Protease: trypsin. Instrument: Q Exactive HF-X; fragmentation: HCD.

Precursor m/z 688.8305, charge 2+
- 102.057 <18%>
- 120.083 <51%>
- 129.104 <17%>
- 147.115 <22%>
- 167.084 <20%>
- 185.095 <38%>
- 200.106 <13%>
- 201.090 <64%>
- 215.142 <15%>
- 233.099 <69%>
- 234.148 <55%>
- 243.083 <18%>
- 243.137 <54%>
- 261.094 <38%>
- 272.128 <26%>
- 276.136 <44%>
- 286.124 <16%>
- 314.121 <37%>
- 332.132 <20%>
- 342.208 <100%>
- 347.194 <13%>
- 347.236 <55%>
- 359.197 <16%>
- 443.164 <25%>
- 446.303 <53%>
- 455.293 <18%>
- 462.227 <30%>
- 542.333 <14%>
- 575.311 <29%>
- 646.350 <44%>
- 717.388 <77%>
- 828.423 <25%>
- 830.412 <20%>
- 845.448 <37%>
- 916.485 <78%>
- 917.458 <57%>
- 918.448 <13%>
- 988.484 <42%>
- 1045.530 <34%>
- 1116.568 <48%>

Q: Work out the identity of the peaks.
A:
102.057 → a1
129.104 → y1-H2O
147.115 → y1
200.106 → AQ internal
201.090 → AE internal
233.099 → a2
243.083 → b2-H2O
261.094 → b2
272.128 → AEA internal
314.121 → b3-H2O
332.132 → b3
347.194 → y3
359.197 → y7²⁺
443.164 → b4-H2O
462.227 → y4
575.311 → y5
646.350 → y6
717.388 → y7
828.423 → y8-NH3
845.448 → y8
916.485 → y9
1045.530 → y10
1116.568 → y11

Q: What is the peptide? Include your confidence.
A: EMAEAQAALDAEK
Match probability: 0.99
Not ruled out: nothing close

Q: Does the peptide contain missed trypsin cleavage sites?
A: No missed sites.

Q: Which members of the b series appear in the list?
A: b2 and b3.

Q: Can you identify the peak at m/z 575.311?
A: The ion observed at m/z 575.311 is y5. It represents the last 5 residues (LDAEK), charge 1+.

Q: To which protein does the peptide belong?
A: Membrane protein insertase YidC (oxaAA, A0A2X0SB37, Brochothrix thermosphacta), residues 259 to 271 (not unique: other genes encoding it, 1).